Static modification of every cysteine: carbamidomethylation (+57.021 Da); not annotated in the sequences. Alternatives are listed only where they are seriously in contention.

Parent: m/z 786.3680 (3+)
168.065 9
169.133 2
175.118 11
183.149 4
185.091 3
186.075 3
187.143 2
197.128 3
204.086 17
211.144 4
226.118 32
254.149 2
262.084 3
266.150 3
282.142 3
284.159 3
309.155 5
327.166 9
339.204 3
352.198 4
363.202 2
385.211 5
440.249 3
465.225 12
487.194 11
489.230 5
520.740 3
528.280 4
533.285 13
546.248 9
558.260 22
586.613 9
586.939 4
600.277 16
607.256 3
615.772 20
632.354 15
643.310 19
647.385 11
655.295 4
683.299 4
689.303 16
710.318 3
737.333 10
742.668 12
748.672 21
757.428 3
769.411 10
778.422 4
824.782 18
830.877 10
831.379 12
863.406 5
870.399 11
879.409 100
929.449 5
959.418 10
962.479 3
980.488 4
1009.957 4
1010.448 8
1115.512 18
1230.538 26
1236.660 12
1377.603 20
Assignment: IPQTCPPSVFN[Deamidated]GECHVNMLR, 99%
Chemical formula: C100H157N29O31S3
Monoisotopic mass: 2356.0762 Da
Precursor error: +2.5 ppm
Observed mass: 2356.082 Da
Residues the ladder does not order: P7-V9, G12-E13, N17-L19
Labelled peaks: 175.118 (y1) | 183.149 (a2) | 185.091 (int(PS)) | 211.144 (b2) | 226.118 (int(PQ)) | 262.084 (int(TC)) | 266.150 (int(PSV-H2O)) | 282.142 (int(PPS)) | 284.159 (int(PSV)) | 309.155 (int(PQT-H2O)) | 327.166 (int(PQT)) | 339.204 (b3) | 385.211 (y6++) | 440.249 (b4) | 465.225 (y7++) | 487.194 (int(PQTC)) | 520.740 (y8-H2O++) | 528.280 (int(PPSVF)) | 533.285 (y4) | 558.260 (y9++) | 600.277 (b5) | 607.256 (y10-NH3++) | 615.772 (y10++) | 632.354 (y5) | 643.310 (int(PPSVFN[Deamidated])) | 689.303 (y11++) | 748.672 (y19+++) | 769.411 (y6) | 830.877 (y14++) | 831.379 (y14++ iso1) | 863.406 (b8-H2O) | 870.399 (y15-H2O++) | 879.409 (y15++) | 929.449 (y7) | 959.418 (y16++) | 962.479 (b9-H2O) | 980.488 (b9) | 1009.957 (y17++) | 1115.512 (y9) | 1230.538 (y10) | 1377.603 (y11)

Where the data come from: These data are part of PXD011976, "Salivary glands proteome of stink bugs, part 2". Organism of origin: Nezara viridula. Sample conditions: material: salivary glands; sex and stage: mature female; extract: soluble protein extract, trypsin digest. Digestion of the proteins employed trypsin. Instrument for these spectra: Q Exactive Plus.